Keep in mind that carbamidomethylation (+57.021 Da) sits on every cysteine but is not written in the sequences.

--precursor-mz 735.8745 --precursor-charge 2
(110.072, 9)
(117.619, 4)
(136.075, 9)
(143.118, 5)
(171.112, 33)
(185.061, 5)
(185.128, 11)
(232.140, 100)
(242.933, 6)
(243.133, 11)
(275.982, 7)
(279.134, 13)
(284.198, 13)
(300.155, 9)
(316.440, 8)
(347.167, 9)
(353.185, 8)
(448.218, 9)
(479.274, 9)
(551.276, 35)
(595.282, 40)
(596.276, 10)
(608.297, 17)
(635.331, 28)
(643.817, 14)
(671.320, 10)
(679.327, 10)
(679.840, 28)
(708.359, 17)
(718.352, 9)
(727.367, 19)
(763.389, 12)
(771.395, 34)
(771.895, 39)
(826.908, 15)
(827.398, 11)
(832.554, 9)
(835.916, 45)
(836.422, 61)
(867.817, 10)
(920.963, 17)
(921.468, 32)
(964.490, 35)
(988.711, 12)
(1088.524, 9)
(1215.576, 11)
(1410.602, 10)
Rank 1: LAANHQQLFTDGR
Confidence in the match: 0.99
Error: -2.1 ppm; Explained intensity: 51%; Backbone bonds with an ion: 11 of 12; From protein: Tyrosine--tRNA ligase, mitochondrial (YARS2, Q9Y2Z4); Residues: 151-163; Measured neutral mass: 1469.734 Da; Order not shown by the fragments: G12-R13
Ions assigned: 110.07 immonium H; 185.13 b2; 232.14 y2; 347.17 y3; 353.19 b4-NH3; 448.22 y4; 551.28 y9^2; 595.28 y5; 608.30 y10^2; 635.33 b6; 643.82 y11^2; 679.33 y12^2; 708.36 y6; 727.37 precursor-NH3^2; 763.39 b7; 836.42 y7; 964.49 y8; 1215.58 y10

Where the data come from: The sample analysed here came from Homo sapiens. Fragmentation mode: HCD.